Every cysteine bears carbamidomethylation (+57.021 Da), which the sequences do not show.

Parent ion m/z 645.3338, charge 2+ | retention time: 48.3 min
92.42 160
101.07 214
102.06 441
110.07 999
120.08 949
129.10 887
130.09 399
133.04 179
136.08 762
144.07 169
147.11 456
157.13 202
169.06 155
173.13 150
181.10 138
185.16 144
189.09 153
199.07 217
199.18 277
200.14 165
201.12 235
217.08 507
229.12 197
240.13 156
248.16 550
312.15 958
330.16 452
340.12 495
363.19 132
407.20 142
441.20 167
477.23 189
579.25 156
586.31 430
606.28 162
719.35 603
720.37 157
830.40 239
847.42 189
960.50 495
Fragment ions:
| m/z | ion |
|---|---|
| 147.11 | y1+ |
| 248.16 | y2+ |
| 363.19 | y3+ |
| 477.23 | y4+ |
| 606.28 | y5+ |
| 719.35 | y6+ |
| 847.42 | y7+ |
| 960.50 | y8+ |
| 217.08 | b2+ |
| 330.16 | b3+ |
| 129.10 | y1-H2O+ |
| 130.09 | y1-NH3+ |
| 830.40 | y7-NH3+ |
| 199.07 | b2-H2O+ |
| 312.15 | b3-H2O+ |
| 189.09 | a2+ |
| 101.07 | immonium Q |
| 102.06 | immonium E |
What it could be:
* DTILQLENDTK - firm, 99%
Mass error: +1.5 ppm; Bond coverage: 9 of 10; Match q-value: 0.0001; Organism: Helicobacter pylori; Neutral mass: 1288.653 Da; Order taken from the database: D1-T2

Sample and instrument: Conditions of this sample: organism: Helicobacter pylori. Cleaved with trypsin.